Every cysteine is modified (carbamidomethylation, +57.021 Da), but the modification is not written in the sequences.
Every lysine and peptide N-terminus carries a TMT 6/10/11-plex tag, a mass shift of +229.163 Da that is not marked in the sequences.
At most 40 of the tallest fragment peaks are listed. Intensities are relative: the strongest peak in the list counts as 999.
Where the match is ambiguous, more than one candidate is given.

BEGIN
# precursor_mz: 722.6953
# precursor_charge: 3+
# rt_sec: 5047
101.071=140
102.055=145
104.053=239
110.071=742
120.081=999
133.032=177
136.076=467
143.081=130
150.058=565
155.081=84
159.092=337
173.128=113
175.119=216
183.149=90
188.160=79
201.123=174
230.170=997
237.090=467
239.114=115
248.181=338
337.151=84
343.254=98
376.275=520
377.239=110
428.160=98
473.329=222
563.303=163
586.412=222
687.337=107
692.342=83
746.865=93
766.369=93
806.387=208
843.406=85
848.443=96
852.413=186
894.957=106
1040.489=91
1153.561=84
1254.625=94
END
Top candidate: FADENFSLTHTGPGILSM, firm, 99%
Modified residues: only the fixed ones | Precursor error: -1.2 ppm | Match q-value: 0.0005 | Protein: Peptidyl-prolyl cis-trans isomerase (ppiaa, I3IW09) | Position in protein: 83-100 | Species: Oreochromis niloticus | Peptide ends: one end was not made by the enzyme
Fragment ions:
102.055 → E immonium
104.053 → M immonium
110.071 → H immonium
120.081 → F immonium
150.058 → y1
155.081 → internal GP
173.128 → internal SL-CO
201.123 → internal SL
230.170 → whole tag
237.090 → y2
239.114 → internal TH
377.239 → b1
563.303 → b3
687.337 → b10-H2O 2+
692.342 → b4
746.865 → b11 2+
766.369 → b12-H2O 2+
806.387 → b5
843.406 → b14-H2O 2+
852.413 → b14 2+
1040.489 → b7
1153.561 → b8
1254.625 → b9

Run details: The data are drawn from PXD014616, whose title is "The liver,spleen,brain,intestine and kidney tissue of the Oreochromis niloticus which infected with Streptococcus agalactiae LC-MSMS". Sample: Oreochromis niloticus niloticus. Recorded for this sample: fraction: 10. The proteins had been digested by trypsin. Fragmentation was carried out by HCD, with Q Exactive as the instrument.